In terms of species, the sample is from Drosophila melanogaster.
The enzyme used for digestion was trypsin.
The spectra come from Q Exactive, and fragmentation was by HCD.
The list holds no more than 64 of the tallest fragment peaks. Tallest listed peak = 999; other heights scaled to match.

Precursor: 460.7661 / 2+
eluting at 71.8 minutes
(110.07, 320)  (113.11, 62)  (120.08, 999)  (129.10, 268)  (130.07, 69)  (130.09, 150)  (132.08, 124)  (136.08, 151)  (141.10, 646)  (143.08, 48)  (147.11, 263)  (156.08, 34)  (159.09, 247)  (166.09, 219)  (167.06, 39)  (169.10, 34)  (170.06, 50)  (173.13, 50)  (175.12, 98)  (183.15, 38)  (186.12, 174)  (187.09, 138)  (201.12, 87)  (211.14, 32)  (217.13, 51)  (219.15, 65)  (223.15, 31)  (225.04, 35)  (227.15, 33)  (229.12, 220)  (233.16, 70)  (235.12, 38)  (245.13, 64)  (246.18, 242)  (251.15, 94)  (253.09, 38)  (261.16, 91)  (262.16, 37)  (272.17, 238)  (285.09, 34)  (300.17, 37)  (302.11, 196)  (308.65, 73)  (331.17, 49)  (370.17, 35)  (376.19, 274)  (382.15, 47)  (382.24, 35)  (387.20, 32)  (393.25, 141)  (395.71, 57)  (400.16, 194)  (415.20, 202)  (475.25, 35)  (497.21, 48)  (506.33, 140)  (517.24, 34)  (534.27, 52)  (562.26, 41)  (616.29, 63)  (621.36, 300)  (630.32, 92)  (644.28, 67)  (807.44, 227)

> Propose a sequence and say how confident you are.
LWDLFVK - high

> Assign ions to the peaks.
120.08 = imm(F); 129.10 = y1-H2O; 130.09 = y1-NH3; 147.11 = y1; 159.09 = imm(W); 246.18 = y2; 272.17 = a2; 300.17 = b2; 376.19 = int(DLF); 387.20 = a3; 393.25 = y3; 395.71 = y6-NH3++; 415.20 = b3; 475.25 = int(DLFV); 506.33 = y4; 562.26 = int(WDLF); 621.36 = y5; 807.44 = y6

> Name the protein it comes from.
Smr domain-containing protein (Dmel\CG7139, Q9XZ11), residues 407 to 413; the same sequence is also encoded elsewhere (other genes: 1).

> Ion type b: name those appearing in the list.
b2 and b3.